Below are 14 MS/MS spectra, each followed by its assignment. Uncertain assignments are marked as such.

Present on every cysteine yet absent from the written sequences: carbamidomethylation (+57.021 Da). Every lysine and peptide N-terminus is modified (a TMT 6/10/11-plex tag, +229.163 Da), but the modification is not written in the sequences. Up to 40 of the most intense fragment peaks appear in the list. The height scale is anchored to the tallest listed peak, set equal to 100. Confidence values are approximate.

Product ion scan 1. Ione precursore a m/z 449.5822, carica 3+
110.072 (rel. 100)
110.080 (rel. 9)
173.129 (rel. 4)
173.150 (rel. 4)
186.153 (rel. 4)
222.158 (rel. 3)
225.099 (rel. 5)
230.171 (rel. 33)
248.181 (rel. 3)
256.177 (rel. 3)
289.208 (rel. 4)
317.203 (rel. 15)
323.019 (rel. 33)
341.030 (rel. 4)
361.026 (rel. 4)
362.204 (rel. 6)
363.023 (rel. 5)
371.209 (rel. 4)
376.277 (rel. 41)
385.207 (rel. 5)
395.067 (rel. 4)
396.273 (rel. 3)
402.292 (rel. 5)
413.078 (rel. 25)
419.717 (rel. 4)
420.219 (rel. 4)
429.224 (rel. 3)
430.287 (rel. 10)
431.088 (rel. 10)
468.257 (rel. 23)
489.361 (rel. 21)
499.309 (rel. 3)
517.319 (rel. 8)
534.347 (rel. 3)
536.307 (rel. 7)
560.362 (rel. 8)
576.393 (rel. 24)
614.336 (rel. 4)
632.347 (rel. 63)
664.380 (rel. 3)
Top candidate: SLSSS[Phospho]SLK
Estimated probability: 0.55
Competing matches: SLSS[Phospho]SSLK, probability 0.35
Fragment ions for the leading candidate: 376.277 y(1) | 489.361 y(2) | 576.393 y(3) | 317.203 b(1) | 430.287 b(2) | 517.319 b(3) | 499.309 b(3)-H2O | 289.208 a(1) | 402.292 a(2) | 230.171 intact tag

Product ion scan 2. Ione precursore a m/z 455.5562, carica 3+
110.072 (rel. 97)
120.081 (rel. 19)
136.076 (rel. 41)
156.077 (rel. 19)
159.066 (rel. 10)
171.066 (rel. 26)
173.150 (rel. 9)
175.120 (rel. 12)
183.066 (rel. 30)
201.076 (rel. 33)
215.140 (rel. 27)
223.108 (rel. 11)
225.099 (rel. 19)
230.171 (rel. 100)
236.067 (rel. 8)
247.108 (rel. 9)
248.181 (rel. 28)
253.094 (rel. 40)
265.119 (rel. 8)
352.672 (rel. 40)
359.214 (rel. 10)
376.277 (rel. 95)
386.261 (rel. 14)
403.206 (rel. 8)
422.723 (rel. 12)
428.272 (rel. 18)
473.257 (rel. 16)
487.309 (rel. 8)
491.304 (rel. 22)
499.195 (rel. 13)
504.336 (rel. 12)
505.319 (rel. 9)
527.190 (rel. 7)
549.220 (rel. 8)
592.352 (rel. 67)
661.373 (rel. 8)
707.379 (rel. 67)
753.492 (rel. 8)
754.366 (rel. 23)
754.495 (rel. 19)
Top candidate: ENS[Phospho]FSDK
Estimated probability: 0.70
Competing matches: ENSFS[Phospho]DK, probability 0.30
Fragment ions for the leading candidate: 376.277 y(1) | 491.304 y(2) | 359.214 b(1) | 473.257 b(2) | 707.379 y(4)-H2O | 120.081 Imm-F | 230.171 intact tag

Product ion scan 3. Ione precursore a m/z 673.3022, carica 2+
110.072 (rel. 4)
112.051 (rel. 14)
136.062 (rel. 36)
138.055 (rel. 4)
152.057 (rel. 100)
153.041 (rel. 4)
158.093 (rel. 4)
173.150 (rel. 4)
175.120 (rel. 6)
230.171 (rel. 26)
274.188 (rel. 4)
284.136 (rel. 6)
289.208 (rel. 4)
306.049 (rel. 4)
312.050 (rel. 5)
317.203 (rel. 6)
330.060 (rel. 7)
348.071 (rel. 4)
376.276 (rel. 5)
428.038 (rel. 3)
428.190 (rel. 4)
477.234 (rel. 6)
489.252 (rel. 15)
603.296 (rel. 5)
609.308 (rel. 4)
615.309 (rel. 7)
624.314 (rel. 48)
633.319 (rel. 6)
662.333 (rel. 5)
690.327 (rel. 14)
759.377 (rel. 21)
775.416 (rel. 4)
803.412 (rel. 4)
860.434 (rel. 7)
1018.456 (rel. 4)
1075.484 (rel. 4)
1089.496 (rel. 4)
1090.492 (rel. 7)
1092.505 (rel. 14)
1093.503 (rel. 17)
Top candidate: SGDGGSLGSGS[Phospho]R
Estimated probability: 0.55
Competing matches: SGDGGSLGS[Phospho]GSR, probability 0.45
Fragment ions for the leading candidate: 175.120 y(1) | 317.203 b(1) | 489.252 b(3) | 603.296 b(5) | 690.327 b(6) | 803.412 b(7) | 860.434 b(8) | 158.093 y(1)-NH3 | 759.377 y(9)-H3PO4 | 289.208 a(1) | 662.333 a(6) | 775.416 a(7) | 624.314 prec-H3PO4 2+ | 230.171 intact tag

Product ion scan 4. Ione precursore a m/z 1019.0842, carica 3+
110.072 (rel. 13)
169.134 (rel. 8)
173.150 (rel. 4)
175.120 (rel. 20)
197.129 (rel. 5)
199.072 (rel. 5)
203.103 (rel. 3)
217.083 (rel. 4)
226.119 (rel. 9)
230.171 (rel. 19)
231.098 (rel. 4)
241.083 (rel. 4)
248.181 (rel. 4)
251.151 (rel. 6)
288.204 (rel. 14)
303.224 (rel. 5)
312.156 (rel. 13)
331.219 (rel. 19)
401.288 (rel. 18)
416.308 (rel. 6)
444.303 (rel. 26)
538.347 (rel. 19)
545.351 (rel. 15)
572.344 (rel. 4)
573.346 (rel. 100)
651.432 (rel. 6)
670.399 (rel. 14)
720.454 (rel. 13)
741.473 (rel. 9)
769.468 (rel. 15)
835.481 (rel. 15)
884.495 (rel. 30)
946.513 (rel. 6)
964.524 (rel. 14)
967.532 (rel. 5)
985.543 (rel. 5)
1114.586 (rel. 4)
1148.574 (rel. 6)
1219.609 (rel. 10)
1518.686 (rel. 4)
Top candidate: TLEPVDTEEDS[Phospho]DAS[Phospho]DEDS[Phospho]LHLLR
Estimated probability: 0.98
Competing matches: n/a
Fragment ions: 175.120 y(1) | 288.204 y(2) | 401.288 y(3) | 538.347 y(4) | 651.432 y(5) | 331.219 b(1) | 444.303 b(2) | 573.346 b(3) | 670.399 b(4) | 769.468 b(5) | 884.495 b(6) | 985.543 b(7) | 1114.586 b(8) | 720.454 y(6)-H3PO4 | 835.481 y(7)-H3PO4 | 964.524 y(8)-H3PO4 | 967.532 b(7)-H2O | 303.224 a(1) | 416.308 a(2) | 545.351 a(3) | 741.473 a(5) | 169.134 PV-CO internal | 197.129 PV internal | 199.072 DT-H2O internal | 203.103 TE-CO internal | 217.083 DT internal | 231.098 TE internal | 251.151 LH internal | 312.156 PVD internal | 110.072 Imm-H | 230.171 intact tag

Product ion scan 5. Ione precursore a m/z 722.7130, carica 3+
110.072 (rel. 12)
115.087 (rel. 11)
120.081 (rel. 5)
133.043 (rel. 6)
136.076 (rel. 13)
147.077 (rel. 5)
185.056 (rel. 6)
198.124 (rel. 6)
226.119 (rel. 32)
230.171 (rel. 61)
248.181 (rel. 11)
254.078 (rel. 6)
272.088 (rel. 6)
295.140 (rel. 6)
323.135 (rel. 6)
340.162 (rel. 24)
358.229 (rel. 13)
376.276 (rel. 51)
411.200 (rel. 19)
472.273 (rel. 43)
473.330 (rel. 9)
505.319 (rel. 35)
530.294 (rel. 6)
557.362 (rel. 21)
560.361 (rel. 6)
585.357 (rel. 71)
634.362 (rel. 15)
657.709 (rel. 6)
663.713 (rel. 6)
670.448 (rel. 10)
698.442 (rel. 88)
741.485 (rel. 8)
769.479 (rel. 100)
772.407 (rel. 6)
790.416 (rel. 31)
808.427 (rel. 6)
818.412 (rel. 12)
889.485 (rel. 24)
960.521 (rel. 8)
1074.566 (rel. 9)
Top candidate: QNLLAPQNAVSS[Phospho]EEK
Estimated probability: 0.55
Competing matches: QNLLAPQNAVS[Phospho]SEEK, probability 0.40
Fragment ions for the leading candidate: 376.276 y(1) | 505.319 y(2) | 634.362 y(3) | 358.229 b(1) | 472.273 b(2) | 585.357 b(3) | 698.442 b(4) | 769.479 b(5) | 790.416 y(5)-H3PO4 | 889.485 y(6)-H3PO4 | 960.521 y(7)-H3PO4 | 1074.566 y(8)-H3PO4 | 557.362 a(3) | 670.448 a(4) | 741.485 a(5) | 198.124 PQ-CO internal | 226.119 PQ internal | 340.162 PQN internal | 411.200 APQN internal | 230.171 intact tag

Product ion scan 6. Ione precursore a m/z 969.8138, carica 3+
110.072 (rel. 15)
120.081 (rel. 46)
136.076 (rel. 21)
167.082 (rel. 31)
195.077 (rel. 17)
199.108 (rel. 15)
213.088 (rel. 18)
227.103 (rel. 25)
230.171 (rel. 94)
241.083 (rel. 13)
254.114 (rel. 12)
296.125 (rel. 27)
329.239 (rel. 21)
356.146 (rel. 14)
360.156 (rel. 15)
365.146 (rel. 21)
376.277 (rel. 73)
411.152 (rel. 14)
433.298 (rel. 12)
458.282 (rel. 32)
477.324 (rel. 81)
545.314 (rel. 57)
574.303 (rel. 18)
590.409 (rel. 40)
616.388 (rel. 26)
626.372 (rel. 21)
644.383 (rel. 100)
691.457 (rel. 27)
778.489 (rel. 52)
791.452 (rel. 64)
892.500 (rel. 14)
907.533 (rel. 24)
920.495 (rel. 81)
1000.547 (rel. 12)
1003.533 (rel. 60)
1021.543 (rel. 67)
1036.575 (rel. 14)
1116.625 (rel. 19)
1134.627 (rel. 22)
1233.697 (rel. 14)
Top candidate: unassigned

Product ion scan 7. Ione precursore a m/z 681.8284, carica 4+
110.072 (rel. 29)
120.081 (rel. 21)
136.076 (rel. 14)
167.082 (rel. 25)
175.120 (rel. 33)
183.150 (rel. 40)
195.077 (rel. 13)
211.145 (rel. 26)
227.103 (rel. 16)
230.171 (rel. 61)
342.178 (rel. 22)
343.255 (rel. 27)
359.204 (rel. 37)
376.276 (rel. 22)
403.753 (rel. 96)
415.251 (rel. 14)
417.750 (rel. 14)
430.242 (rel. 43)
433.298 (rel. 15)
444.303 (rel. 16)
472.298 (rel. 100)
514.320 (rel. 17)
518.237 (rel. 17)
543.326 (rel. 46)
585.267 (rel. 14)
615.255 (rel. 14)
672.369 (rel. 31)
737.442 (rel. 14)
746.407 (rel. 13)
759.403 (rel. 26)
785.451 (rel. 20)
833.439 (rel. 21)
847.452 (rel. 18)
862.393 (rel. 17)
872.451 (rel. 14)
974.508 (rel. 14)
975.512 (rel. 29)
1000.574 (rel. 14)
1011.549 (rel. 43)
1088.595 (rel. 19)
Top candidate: no confident match

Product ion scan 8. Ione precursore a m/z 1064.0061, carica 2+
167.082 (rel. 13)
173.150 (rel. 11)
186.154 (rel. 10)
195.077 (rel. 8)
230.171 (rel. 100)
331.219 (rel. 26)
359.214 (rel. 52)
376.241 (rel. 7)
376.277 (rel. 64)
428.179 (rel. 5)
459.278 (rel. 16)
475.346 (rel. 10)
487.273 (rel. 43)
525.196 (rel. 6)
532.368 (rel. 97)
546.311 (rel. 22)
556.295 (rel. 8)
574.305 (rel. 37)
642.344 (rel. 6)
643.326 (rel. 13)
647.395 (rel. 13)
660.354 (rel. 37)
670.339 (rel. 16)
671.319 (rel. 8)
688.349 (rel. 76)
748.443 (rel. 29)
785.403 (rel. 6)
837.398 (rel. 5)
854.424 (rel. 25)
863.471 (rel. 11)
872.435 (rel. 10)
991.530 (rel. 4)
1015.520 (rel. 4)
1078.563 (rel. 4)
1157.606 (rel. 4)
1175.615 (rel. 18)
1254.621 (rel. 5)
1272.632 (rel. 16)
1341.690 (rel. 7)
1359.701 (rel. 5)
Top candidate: EQSNPS[Phospho]PSQDTDGVK
Estimated probability: 0.98
Competing matches: n/a
Fragment ions: 376.277 y(1) | 475.346 y(2) | 532.368 y(3) | 647.395 y(4) | 748.443 y(5) | 863.471 y(6) | 991.530 y(7) | 1078.563 y(8) | 1175.615 y(9) | 359.214 b(1) | 487.273 b(2) | 574.305 b(3) | 688.349 b(4) | 785.403 b(5) | 1157.606 y(9)-H2O | 1341.690 y(11)-H3PO4 | 556.295 b(3)-H2O | 670.339 b(4)-H2O | 671.319 b(4)-NH3 | 854.424 b(6)-H3PO4 | 331.219 a(1) | 459.278 a(2) | 546.311 a(3) | 660.354 a(4) | 428.179 PSQD internal | 230.171 intact tag

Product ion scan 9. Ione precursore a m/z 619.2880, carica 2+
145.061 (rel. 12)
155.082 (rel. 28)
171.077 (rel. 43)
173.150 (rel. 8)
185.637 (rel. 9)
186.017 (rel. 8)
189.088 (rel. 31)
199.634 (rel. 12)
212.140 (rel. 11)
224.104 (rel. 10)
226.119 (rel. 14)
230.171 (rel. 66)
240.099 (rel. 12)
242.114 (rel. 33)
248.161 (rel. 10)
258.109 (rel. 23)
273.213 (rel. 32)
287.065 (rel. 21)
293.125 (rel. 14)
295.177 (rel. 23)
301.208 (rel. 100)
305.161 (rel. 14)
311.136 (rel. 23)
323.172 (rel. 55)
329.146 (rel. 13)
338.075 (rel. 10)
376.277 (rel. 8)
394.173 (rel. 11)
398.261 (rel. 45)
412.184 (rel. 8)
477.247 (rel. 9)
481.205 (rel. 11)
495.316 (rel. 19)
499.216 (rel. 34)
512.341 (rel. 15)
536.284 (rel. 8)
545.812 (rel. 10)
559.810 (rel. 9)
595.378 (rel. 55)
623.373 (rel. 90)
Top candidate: APPQPGSSTS[Phospho]
Estimated probability: 0.50
Competing matches: APPQPGSST[Phospho]S, probability 0.20; APPQPGSS[Phospho]TS, probability 0.15; APPQPGS[Phospho]STS, probability 0.10
Fragment ions for the leading candidate: 186.017 y(1) | 287.065 y(2) | 301.208 b(1) | 398.261 b(2) | 495.316 b(3) | 623.373 b(4) | 189.088 y(2)-H3PO4 | 273.213 a(1) | 595.378 a(4) | 224.104 PGS-H2O internal | 242.114 PGS internal | 323.172 PPQ internal | 329.146 PGSS internal | 477.247 PPQPG internal | 230.171 intact tag

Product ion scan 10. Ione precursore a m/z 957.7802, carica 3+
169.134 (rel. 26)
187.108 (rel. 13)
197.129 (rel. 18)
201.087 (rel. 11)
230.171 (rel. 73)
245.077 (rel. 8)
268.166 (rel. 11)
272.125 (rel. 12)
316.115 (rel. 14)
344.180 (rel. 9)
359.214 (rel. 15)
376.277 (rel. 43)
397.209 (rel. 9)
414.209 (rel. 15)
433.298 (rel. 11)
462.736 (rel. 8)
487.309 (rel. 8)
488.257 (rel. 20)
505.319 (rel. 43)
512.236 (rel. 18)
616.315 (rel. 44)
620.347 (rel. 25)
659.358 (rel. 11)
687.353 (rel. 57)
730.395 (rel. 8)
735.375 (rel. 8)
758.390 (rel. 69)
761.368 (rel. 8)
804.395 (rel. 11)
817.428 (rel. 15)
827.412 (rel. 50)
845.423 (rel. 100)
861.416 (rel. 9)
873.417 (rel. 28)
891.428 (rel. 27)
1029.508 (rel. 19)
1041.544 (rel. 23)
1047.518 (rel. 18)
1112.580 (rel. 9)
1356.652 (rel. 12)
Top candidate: EEQAASPVAEDVGDVGVSS[Phospho]DDEK
Estimated probability: 0.85
Competing matches: EEQAASPVAEDVGDVGVS[Phospho]SDDEK, probability 0.15
Fragment ions for the leading candidate: 376.277 y(1) | 505.319 y(2) | 620.347 y(3) | 735.375 y(4) | 359.214 b(1) | 488.257 b(2) | 616.315 b(3) | 687.353 b(4) | 758.390 b(5) | 845.423 b(6) | 1041.544 b(8) | 1112.580 b(9) | 1356.652 b(11) | 487.309 y(2)-H2O | 804.395 y(5)-H3PO4 | 891.428 y(6)-H3PO4 | 1047.518 y(8)-H3PO4 | 827.412 b(6)-H2O | 659.358 a(4) | 730.395 a(5) | 817.428 a(6) | 169.134 PV-CO internal | 187.108 VS internal | 197.129 PV internal | 201.087 AE internal | 245.077 ED internal | 268.166 PVA internal | 272.125 DVG internal | 316.115 AED internal | 397.209 PVAE internal | 512.236 PVAED internal | 230.171 intact tag

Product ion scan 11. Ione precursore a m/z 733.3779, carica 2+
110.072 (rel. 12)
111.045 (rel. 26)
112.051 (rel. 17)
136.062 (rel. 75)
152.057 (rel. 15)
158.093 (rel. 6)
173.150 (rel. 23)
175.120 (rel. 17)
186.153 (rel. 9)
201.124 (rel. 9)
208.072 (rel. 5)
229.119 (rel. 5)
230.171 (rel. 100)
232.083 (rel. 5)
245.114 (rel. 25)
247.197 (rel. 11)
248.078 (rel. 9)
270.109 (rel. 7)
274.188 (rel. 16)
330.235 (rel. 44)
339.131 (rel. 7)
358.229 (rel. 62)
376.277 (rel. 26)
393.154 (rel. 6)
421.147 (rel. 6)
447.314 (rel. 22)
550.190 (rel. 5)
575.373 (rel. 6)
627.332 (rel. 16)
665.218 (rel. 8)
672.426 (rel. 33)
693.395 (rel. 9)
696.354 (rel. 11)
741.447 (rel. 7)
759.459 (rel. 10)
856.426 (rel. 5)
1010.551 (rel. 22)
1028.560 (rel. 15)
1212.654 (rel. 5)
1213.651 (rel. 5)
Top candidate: QPGDS[Phospho]PQAK
Estimated probability: 0.99
Competing matches: n/a
Fragment ions: 376.277 y(1) | 447.314 y(2) | 575.373 y(3) | 672.426 y(4) | 358.229 b(1) | 627.332 b(4) | 741.447 y(5)-H3PO4 | 1010.551 y(8)-H3PO4 | 696.354 b(5)-H3PO4 | 330.235 a(1) | 270.109 PGD internal | 230.171 intact tag

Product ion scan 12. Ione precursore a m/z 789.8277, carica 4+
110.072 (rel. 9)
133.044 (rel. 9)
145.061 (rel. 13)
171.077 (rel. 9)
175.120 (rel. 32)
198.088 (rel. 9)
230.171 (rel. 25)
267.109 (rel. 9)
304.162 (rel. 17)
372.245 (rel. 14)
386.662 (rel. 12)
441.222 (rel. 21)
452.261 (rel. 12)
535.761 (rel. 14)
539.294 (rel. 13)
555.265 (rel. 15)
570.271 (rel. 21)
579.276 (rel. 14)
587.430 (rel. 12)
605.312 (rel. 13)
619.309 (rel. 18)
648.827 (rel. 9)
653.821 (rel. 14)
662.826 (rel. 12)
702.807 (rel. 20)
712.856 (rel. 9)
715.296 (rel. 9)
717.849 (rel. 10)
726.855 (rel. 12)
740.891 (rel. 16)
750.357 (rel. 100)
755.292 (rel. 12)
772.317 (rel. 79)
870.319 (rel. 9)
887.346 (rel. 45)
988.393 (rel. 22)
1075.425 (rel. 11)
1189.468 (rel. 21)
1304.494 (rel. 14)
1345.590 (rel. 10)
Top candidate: not identified

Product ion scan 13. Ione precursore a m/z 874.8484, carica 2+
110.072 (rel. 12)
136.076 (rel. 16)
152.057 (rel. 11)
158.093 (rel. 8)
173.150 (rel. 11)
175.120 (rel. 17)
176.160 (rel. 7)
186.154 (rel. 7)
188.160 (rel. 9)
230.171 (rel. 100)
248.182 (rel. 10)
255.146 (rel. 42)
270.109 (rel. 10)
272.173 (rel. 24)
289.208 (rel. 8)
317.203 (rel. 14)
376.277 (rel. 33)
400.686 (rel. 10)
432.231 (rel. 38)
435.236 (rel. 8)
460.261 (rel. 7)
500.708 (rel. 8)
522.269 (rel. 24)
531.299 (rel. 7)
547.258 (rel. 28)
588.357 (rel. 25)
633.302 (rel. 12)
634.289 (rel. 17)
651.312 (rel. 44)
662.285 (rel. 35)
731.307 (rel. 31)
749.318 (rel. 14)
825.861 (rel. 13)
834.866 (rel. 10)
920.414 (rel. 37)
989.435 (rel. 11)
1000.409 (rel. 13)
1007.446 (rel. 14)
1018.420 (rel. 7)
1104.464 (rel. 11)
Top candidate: SDDDS[Phospho]PGDESYPR
Estimated probability: 0.99
Competing matches: n/a
Fragment ions: 175.120 y(1) | 272.173 y(2) | 435.236 y(3) | 522.269 y(4) | 651.312 y(5) | 920.414 y(8) | 317.203 b(1) | 432.231 b(2) | 547.258 b(3) | 662.285 b(4) | 158.093 y(1)-NH3 | 255.146 y(2)-NH3 | 633.302 y(5)-H2O | 634.289 y(5)-NH3 | 749.318 y(6)-NH3 | 989.435 y(9)-H3PO4 | 1104.464 y(10)-H3PO4 | 731.307 b(5)-H3PO4 | 1000.409 b(8)-H3PO4 | 289.208 a(1) | 825.861 prec-H3PO4 2+ | 270.109 PGD internal | 136.076 Imm-Y | 230.171 intact tag

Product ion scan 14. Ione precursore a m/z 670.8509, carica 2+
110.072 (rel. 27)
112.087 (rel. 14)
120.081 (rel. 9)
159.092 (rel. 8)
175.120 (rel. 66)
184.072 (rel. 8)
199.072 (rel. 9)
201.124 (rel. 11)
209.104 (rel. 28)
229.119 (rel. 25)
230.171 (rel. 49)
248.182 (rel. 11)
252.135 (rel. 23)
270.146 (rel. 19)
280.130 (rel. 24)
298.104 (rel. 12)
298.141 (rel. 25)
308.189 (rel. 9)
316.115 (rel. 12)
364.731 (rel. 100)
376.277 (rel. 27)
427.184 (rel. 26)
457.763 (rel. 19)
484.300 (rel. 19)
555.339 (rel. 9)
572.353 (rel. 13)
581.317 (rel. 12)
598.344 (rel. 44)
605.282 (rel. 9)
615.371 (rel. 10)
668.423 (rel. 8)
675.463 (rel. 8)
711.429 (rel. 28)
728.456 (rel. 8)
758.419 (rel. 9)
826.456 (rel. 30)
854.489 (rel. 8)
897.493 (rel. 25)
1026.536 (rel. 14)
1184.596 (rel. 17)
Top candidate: no confident match

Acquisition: organism=Mus musculus. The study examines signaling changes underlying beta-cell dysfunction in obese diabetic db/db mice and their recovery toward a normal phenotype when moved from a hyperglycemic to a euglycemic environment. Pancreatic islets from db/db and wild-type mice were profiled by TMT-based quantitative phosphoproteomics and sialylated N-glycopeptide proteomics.